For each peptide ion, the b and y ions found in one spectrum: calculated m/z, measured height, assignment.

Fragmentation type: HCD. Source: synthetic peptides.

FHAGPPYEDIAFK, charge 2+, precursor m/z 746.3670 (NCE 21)
```
147.113	5% = y1
285.135	100% = b2
294.181	8% = y2
356.172	45% = b3
365.218	5% = y3
413.193	29% = b4
478.302	9% = y4
510.246	2% = b5
540.274	2% = y9(2+)
564.261	1% = b10(2+)
593.329	3% = y5
599.780	3% = b11(2+)
604.303	2% = y11(2+)
672.833	28% = y12(2+)
722.372	1% = y6
770.362	1% = b7
885.435	1% = y7
899.405	2% = b8
982.488	3% = y8
1014.432	7% = b9
1079.541	29% = y9
1127.516	3% = b10
1136.562	39% = y10
1198.553	7% = b11
1207.599	80% = y11
1345.621	5% = b12
```

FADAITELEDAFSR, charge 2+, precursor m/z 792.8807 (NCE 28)
```
175.119	2% = y1
219.113	12% = b2
262.151	5% = y2
334.140	27% = b3
405.177	38% = b4
409.219	5% = y3
480.257	7% = y4
518.261	16% = b5
595.283	9% = y5
619.309	3% = b6
724.326	15% = y6
748.351	5% = b7
837.410	24% = y7
966.453	25% = y8
1067.500	100% = y9
1180.584	25% = y10
1251.622	5% = y11
1366.649	11% = y12
```

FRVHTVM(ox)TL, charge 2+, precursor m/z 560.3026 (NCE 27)
```
233.150	28% = y2
304.177	5% = b2
321.180	7% = b5(2+)
370.714	22% = b6(2+)
380.185	24% = y3
403.245	4% = b3
444.231	100% = b7(2+)
479.253	3% = y4
494.755	42% = b8(2+)
540.304	27% = b4
580.301	5% = y5
641.352	15% = b5
740.420	58% = b6
887.456	28% = b7
```

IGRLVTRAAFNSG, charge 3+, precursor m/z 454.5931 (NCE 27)
```
163.071	19% = y2
171.113	1% = b2
270.187	1% = b5(2+)
277.114	1% = y3
327.214	1% = b3
398.761	3% = b7(2+)
434.280	2% = b8(2+)
440.298	1% = b4
469.798	26% = b9(2+)
495.220	3% = y5
539.366	1% = b5
543.333	59% = b10(2+)
596.333	1% = y11(2+)
600.354	100% = b11(2+)
643.870	11% = b12(2+)
```

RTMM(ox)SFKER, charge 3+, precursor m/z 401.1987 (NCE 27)
```
175.119	55% = y1
216.632	10% = y3(2+)
258.156	12% = b2
268.620	11% = b4(2+)
290.166	31% = y4(2+)
304.162	48% = y2
333.682	12% = y5(2+)
389.197	64% = b3
432.257	100% = y3
514.239	7% = b8(2+)
536.232	21% = b4
579.325	39% = y4
623.264	29% = b5
666.357	35% = y5
770.332	9% = b6
```

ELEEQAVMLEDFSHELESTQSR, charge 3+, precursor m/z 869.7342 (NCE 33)
```
175.119	55% = y1
243.134	49% = b2
372.177	40% = b3
491.257	17% = y4
543.762	31% = y9(2+)
578.289	70% = y5
587.278	22% = y10(2+)
707.332	53% = y6
718.326	43% = y12(2+)
782.847	32% = y13(2+)
799.383	20% = b7
820.416	100% = y7
839.389	86% = y14(2+)
904.910	78% = y15(2+)
949.458	69% = y8
1086.517	59% = y9
1173.526	70% = b20(2+)
1173.549	70% = y10
1320.618	39% = y11
1435.645	42% = y12
1564.687	43% = y13
```

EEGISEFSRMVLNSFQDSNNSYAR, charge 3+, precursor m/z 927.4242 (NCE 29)
```
175.119	37% = y1
259.092	22% = b2
316.114	20% = b3
409.219	26% = y3
496.251	37% = y4
633.295	21% = b11(2+)
790.375	24% = b14(2+)
811.369	56% = y7
926.396	100% = y8
994.966	26% = y17(2+)
1054.455	90% = y9
1176.537	93% = y20(2+)
1233.079	19% = y21(2+)
1261.590	33% = y22(2+)
1265.583	24% = b11
1378.667	25% = b12
```

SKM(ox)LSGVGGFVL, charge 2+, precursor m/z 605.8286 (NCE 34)
```
132.102	52% = y1
216.134	24% = b2
231.170	99% = y2
360.191	2% = b7(2+)
363.170	9% = b3
378.239	2% = y3
388.702	5% = b8(2+)
417.213	20% = b9(2+)
476.254	25% = b4
490.747	7% = b10(2+)
492.282	1% = y5
540.281	2% = b11(2+)
563.286	11% = b5
620.307	9% = b6
648.372	1% = y7
719.376	31% = b7
776.397	10% = b8
833.419	86% = b9
980.487	100% = b10
1079.555	10% = b11
```

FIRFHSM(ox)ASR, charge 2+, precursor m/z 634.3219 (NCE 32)
```
175.119	100% = y1
261.160	13% = b2
333.188	9% = y3
394.714	10% = b6(2+)
417.261	38% = b3
503.750	14% = b8(2+)
504.246	24% = y8(2+)
564.329	10% = b4
701.388	14% = b5
704.314	20% = y6
851.383	19% = y7
1093.525	9% = b9
```

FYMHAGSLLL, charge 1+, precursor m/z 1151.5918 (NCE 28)
```
311.139	7% = b2
579.238	44% = b4
650.276	79% = b5
707.297	29% = b6
710.420	46% = y7
794.329	55% = b7
841.460	17% = y8
907.413	92% = b8
1020.497	100% = b9
```